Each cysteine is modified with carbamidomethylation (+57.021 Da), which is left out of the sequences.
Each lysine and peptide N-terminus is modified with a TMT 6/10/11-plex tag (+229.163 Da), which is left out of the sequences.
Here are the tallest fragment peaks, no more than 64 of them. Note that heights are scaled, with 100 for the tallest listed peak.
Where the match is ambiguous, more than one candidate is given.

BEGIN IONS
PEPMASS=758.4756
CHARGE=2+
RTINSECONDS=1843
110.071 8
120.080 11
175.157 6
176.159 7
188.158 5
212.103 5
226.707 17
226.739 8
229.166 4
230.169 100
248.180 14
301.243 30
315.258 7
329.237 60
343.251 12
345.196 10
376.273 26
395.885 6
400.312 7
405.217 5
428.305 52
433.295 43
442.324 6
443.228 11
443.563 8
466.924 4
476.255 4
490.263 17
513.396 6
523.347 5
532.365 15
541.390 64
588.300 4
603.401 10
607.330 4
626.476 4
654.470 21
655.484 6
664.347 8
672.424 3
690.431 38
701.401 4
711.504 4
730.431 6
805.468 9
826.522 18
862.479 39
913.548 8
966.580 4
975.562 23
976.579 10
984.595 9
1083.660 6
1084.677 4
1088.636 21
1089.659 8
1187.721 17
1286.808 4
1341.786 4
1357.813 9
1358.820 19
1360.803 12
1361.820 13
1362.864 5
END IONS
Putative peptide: VVLIGDSAVGK (prob. 99%)
Mods: only the fixed ones
Calculated mass: 1514.9438 Da
Error: -4.7 ppm
Share of listed intensity explained: 70%
Backbone bonds with an ion: 10 of 10
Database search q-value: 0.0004
Observed mass: 1514.937 Da
Ions assigned: y1 = 376.273, y2 = 433.295, y3 = 532.365, y4 = 603.401, y5 = 690.431, y6 = 805.468, y7 = 862.479, y8 = 975.562, y9 = 1088.636, y10 = 1187.721, b1 = 329.237, b2 = 428.305, b3 = 541.390, b4 = 654.470, b5 = 711.504, b6 = 826.522, b7 = 913.548, b8 = 984.595, b9 = 1083.660, y5-H2O = 672.424, b8-H2O = 966.580, a1 = 301.243, a2 = 400.312, a3 = 513.396, a4 = 626.476, tag ion = 230.169, b4 isotope = 655.484, y8 isotope = 976.579, b9 isotope = 1084.677

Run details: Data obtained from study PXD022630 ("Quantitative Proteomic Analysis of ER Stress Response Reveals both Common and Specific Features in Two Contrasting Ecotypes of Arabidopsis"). Taxonomy: Arabidopsis thaliana. Experimental condition: material: whole seedlings. Cleavage enzyme: trypsin. Fragmentation: HCD; instrument: Q Exactive.